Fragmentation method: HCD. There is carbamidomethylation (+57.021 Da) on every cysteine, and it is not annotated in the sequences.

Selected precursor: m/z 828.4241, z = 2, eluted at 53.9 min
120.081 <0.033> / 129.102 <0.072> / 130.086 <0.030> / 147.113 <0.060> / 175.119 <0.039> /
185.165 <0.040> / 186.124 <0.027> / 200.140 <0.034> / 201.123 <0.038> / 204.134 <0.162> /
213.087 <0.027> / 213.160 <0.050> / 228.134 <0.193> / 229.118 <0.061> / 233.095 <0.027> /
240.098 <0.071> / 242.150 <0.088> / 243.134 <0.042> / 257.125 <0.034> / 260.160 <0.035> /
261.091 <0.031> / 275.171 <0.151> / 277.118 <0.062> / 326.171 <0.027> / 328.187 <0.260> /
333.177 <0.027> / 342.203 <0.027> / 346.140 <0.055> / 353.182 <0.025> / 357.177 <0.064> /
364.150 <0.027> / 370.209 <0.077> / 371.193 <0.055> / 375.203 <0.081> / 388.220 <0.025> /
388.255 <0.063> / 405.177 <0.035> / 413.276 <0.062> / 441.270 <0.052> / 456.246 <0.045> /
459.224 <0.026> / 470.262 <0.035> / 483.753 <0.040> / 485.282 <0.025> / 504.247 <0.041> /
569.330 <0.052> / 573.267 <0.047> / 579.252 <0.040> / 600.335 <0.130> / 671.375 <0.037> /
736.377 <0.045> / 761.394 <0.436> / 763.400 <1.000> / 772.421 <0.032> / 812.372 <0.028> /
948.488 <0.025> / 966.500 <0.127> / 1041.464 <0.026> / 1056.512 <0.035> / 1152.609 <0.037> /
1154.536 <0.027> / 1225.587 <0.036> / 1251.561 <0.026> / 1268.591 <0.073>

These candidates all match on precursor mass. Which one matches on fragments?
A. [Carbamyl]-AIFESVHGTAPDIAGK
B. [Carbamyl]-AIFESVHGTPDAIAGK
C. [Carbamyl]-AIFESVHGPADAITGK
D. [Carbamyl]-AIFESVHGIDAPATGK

[Carbamyl]-AIFESVHGTAPDIAGK, labeled A. Per candidate, the matched b and y ions number 15 for A, 13 for B, 9 for C and 9 for D.

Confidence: 0.99
Peak annotations: 120.081 immonium F, 129.102 y1-H2O, 130.086 y1-NH3, 147.113 y1, 186.124 y2-H2O, 200.140 a2, 204.134 y2, 228.134 b2, 242.150 int. IAG, 275.171 y3, 326.171 int. PDI, 346.140 int. FES-H2O, 357.177 int. DIAG, 364.150 int. FES, 375.203 b3, 388.255 y4, 483.753 y10²⁺, 504.247 b4, 573.267 b5-H2O, 600.335 y6, 671.375 y7, 772.421 y8, 948.488 y10-H2O, 966.500 y10, 1056.512 b10, 1152.609 y12, 1268.591 b12